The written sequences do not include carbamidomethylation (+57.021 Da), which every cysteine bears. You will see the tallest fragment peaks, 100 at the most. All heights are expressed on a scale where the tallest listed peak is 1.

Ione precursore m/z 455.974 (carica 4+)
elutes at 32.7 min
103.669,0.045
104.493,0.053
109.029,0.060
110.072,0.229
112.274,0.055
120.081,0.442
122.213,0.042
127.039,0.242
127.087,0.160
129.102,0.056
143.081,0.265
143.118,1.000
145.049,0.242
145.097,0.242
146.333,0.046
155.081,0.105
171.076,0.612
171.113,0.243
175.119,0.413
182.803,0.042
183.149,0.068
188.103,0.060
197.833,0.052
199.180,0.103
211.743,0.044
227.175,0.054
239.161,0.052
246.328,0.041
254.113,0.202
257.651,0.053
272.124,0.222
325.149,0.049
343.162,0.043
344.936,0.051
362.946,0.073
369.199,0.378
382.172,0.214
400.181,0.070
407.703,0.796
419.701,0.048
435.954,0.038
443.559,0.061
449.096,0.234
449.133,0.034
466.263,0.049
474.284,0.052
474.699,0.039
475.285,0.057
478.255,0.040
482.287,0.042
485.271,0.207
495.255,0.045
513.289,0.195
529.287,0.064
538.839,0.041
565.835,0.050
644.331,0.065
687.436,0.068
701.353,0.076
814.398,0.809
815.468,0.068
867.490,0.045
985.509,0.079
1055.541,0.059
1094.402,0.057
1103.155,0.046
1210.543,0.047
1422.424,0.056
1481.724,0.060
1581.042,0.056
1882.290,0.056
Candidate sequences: none found

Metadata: This sample is of Homo sapiens origin. Conditions of this sample: material: Dupuytren's nodule explant tissue; clinical group: Dupuytren's disease. The protease used was trypsin. Mass spectrometer: Q Exactive.